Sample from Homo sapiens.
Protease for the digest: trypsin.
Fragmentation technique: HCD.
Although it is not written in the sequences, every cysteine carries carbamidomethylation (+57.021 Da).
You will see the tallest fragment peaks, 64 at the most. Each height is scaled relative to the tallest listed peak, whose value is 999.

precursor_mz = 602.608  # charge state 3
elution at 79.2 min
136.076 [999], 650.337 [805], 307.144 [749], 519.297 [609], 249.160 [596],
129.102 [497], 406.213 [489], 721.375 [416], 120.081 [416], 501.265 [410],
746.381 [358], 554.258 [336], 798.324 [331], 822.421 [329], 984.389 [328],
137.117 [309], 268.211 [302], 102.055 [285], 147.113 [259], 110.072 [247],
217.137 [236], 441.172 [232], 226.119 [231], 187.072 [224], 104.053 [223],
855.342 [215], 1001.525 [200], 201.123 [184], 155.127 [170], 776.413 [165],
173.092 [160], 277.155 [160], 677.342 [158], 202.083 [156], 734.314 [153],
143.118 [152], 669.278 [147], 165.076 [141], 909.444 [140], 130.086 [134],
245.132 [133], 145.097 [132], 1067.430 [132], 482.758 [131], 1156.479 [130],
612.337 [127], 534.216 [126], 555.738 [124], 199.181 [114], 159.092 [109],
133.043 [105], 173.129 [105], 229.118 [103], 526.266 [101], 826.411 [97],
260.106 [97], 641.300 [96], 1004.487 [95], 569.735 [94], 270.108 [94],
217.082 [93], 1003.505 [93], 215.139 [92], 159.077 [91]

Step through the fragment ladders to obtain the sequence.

Precursor at m/z 602.608 and 3+, hence neutral mass 1804.802 Da.

Here is the y series, read from the C-terminus and starting from water plus a proton (19.018):
y1 147.113: +128.095 = K
y2 307.144: +160.031 = C(+57.02)
y3 406.213: +99.069 = V
y4 519.297: +113.084 = L/I
y5 650.337: +131.040 = M
y6 721.375: +71.038 = A
y7 822.421: +101.046 = T
The gap from the last y ion to the whole peptide (MH+) is 983.39, which corresponds to an unassigned stretch

b ions in order from the N-terminus, measured from a proton (1.007):
b ion 441.172: +440.165 = an unassigned stretch
b ion 554.258: +113.086 = L/I
b ion 669.278: +115.020 = perhaps D
b ion 798.324: +129.046 = E
b ion 855.342: +57.018 = G
b ion 984.389: +129.047 = E
b ion 1156.479: +172.090 = a gap that may be A + T (this step gives no order)

Combined: {440.165}L{115.020}EGETAMLVCK. These steps give only the mass of each gap. Any L could be I.

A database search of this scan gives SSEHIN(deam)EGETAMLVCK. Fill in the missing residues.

440.165 Da is SSEH, whose residues add up to 440.166.
115.020 Da is N(deam), whose residues add up to 115.027.
Whole peptide: calculated 1804.797 Da, measured 1804.802.

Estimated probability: 0.99
Annotation: 102.06 immonium E, 104.05 immonium M, 110.07 immonium H, 129.10 y1-H2O, 130.09 y1-NH3, 133.04 immonium C(cam), 145.10 int TA-CO, 147.11 y1, 159.08 int EG-CO, 173.09 int TA, 187.07 int EG, 201.12 int IN(deam)-CO, 217.08 int SE, 217.14 int ML-CO, 229.12 int IN(deam), 245.13 int ML, 260.11 int VC, 307.14 y2, 406.21 y3, 441.17 b4, 519.30 y4, 526.27 a5, 534.22 b10-H2O++, 554.26 b5, 569.74 b11-H2O++, 650.34 y5, 669.28 b6, 721.38 y6, 798.32 b7, 822.42 y7, 855.34 b8, 984.39 b9, 1067.43 b10-H2O, 1156.48 b11